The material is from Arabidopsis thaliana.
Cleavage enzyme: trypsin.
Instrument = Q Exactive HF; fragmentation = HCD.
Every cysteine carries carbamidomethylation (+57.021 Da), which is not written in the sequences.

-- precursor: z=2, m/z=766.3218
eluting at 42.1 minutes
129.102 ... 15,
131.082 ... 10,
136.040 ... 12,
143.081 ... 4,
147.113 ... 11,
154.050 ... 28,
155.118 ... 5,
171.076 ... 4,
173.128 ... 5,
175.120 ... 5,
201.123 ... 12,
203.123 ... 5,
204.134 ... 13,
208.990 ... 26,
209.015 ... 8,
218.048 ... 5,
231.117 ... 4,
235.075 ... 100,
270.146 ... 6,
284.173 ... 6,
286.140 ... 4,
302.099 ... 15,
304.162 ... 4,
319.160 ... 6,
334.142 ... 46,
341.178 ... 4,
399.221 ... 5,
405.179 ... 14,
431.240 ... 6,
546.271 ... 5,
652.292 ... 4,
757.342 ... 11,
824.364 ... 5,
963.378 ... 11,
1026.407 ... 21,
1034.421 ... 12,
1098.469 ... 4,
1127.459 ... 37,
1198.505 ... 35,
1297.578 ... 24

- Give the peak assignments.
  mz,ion
147.113,y1
284.173,y2
431.240,y3
546.271,y4
824.364,y6
1026.407,y8
1127.459,y9
1198.505,y10
1297.578,y11
235.075,b2
334.142,b3
405.179,b4
129.102,y1-H2O
171.076,b2-CH4SO
270.146,b3-CH4SO

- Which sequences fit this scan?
  SM[+15.9949]VATSDYDDFHK
Match probability: 0.99